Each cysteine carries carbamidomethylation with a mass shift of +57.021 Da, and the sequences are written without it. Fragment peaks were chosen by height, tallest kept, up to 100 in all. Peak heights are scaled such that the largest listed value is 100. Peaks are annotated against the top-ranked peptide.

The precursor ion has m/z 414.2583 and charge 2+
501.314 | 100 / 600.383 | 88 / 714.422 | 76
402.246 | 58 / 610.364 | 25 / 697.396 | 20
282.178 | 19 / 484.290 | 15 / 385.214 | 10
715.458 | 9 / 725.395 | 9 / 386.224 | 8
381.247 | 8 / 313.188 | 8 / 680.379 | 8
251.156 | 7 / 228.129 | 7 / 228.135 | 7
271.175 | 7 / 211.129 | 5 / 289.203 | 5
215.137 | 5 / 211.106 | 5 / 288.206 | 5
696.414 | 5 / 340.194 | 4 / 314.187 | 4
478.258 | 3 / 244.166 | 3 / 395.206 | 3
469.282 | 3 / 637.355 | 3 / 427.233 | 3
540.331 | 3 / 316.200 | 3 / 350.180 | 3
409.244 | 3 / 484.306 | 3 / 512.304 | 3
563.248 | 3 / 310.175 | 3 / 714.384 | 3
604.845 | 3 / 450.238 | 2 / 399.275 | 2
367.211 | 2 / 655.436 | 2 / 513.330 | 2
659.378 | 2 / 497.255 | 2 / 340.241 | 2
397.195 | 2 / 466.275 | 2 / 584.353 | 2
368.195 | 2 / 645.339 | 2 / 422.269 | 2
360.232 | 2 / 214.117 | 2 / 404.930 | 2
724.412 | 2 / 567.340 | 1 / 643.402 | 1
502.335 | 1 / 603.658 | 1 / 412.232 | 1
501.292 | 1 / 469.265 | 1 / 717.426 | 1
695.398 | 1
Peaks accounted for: 501.31 y4; 600.38 y5; 714.42 y6; 402.25 y3; 697.40 y6-NH3; 484.29 y4-NH3; 313.19 int NVV; 228.14 b2; 271.18 y2-NH3; 211.11 b2-NH3; 288.21 y2; 427.23 int NVVN; 409.24 b4-NH3; 310.18 b3-NH3; 214.12 int NV
Candidate sequences:
#1 LNVVNLR (0.99)
PTMs: none
Theoretical neutral mass: 826.5025 Da
Share of listed intensity explained: 64%
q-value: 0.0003
Protein: Transcriptional regulatory protein FlbD (flbD, P17899)
Position in protein: 281-287
Organism: Caulobacter vibrioides

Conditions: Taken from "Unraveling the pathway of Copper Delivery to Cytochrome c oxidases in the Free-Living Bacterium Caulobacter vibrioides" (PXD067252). Sample source (organism): Caulobacter vibrioides NA1000. Conditions of this sample: strain: NA1000; material: whole cells. The protease used was trypsin. The spectra were recorded on timsTOF Pro.